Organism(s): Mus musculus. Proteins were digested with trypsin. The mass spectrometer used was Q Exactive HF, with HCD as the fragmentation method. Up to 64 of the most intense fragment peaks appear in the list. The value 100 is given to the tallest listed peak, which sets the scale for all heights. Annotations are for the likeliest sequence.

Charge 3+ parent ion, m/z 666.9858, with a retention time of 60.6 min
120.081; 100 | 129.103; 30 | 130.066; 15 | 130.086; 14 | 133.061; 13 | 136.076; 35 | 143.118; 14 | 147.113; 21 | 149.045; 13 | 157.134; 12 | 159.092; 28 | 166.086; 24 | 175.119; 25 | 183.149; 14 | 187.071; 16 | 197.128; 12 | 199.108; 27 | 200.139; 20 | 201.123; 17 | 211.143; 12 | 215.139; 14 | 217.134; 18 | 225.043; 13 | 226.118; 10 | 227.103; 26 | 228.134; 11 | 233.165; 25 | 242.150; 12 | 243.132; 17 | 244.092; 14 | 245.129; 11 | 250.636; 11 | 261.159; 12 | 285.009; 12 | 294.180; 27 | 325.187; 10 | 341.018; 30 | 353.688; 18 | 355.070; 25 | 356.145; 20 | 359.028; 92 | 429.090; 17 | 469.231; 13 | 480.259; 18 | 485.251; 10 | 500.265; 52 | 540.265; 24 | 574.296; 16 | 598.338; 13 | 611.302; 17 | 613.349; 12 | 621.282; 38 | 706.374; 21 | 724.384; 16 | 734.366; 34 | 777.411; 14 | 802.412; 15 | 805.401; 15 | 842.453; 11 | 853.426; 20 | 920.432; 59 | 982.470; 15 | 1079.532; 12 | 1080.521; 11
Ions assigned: 147.113 y(1) +K; 294.180 y(2) +F; 480.259 y(3) +W; 611.302 y(4) +M; 724.384 y(5) +I; 853.426 y(6) +E; 982.470 y(7) +E; 1079.532 y(8) +P; 540.265 y(8) 2+; 621.282 b(5); 734.366 b(6) +I; 805.401 b(7) +A; 920.432 b(8) +D; 129.103 y(1)-H2O; 130.086 y(1)-NH3; 706.374 a(6); 777.411 a(7); 242.150 GIA internal; 356.145 PEE internal; 469.231 PEEI internal; 120.081 immonium F; 159.092 immonium W
Proposed peptides:
1. MREFGIADPEEIMWFK, 0.99
Formula: C92H135N21O25S2 | Theoretical neutral mass: 1997.9379 Da | Mass error: -1.2 ppm | Measured neutral mass: 1997.936 Da | Residues the ladder does not order: M1-G5